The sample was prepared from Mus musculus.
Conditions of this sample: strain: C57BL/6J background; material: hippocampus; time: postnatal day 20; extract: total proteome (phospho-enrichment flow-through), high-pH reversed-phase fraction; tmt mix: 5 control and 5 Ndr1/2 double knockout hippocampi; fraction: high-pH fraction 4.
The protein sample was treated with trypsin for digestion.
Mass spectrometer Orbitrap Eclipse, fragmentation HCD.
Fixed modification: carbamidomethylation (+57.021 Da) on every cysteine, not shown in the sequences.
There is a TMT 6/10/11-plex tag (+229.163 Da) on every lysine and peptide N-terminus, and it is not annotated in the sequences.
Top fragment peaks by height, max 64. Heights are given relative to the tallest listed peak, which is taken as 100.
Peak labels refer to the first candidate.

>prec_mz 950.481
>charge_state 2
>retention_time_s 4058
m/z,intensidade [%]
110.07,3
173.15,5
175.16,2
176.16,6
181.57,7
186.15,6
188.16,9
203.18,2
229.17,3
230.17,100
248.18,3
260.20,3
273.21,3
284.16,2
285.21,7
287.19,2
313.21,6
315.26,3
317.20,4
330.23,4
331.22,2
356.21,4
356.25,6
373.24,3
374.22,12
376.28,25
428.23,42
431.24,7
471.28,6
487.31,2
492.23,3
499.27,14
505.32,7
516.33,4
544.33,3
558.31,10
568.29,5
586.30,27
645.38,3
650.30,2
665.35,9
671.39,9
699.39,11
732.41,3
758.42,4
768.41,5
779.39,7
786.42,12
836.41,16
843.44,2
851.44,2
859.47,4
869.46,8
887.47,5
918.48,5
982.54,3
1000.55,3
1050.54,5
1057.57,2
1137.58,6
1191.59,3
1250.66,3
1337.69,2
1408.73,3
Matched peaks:
ion	m/z
y1+	376.28
y2+	505.32
y3+	665.35
y4+	779.39
y5+	836.41
y7+	1050.54
y8+	1137.58
y9+	1250.66
y10+	1337.69
y11+	1408.73
b2+	492.23
b4+	650.30
y2-H2O+	487.31
b2-CH4SO+	428.23
b3-CH4SO+	499.27
b4-CH4SO+	586.30
b5-CH4SO+	699.39
b6-CH4SO+	786.42
b7-CH4SO+	887.47
b8-CH4SO+	1000.55
b9-CH4SO+	1057.57
prec-CH4SO++	918.48
cleaved tag	230.17
Peptide candidates:
* M[+15.9949]DASLSTLGNCEK 99%
Backbone bonds with an ion: 10 of 12; Protein match: Dynein axonemal light chain 1 (Dnal1, Q05A62); Position in protein: 40-52; Organism: Mus musculus; Measured neutral mass: 1898.947 Da; Order not fixed by the main ion series: M1-D2, T7-L8